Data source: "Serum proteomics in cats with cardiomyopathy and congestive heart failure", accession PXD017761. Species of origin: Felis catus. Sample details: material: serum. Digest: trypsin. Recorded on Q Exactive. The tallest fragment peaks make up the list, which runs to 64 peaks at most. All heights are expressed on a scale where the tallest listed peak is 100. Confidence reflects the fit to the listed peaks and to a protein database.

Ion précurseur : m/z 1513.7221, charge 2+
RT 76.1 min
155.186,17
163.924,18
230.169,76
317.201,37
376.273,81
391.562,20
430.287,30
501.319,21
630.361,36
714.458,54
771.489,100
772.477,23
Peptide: (tmt)-SLAEC(cam)C(cam)ESEDSAAC(cam)INTQGPQLK(tmt)
Reliability: good
Modifications: a TMT 6/10/11-plex tag on the N-terminus, carbamidomethylation on C5, carbamidomethylation on C6, carbamidomethylation on C14 and a TMT 6/10/11-plex tag on K23 | Elemental formula: C117[13C]8H206N32[15N]2O46S3 | Precursor error: +3.3 ppm | Bonds covered: 7 of 22 | Protein: Vitamin D-binding protein (GC, A0ABI7XRM3) | Location: 371-393 | Protein's organism: Felis catus | Measured neutral mass: 3025.430 Da | Order not shown by the fragments: C5-Q18, P20-L22
Assigned peaks:
155.186,17 = unknown
163.924,18 = unknown
230.169,76 = whole tag
317.201,37 = b1
376.273,81 = y1
391.562,20 = unknown
430.287,30 = b2
501.319,21 = b3
630.361,36 = b4
714.458,54 = y4
771.489,100 = y5
772.477,23 = unknown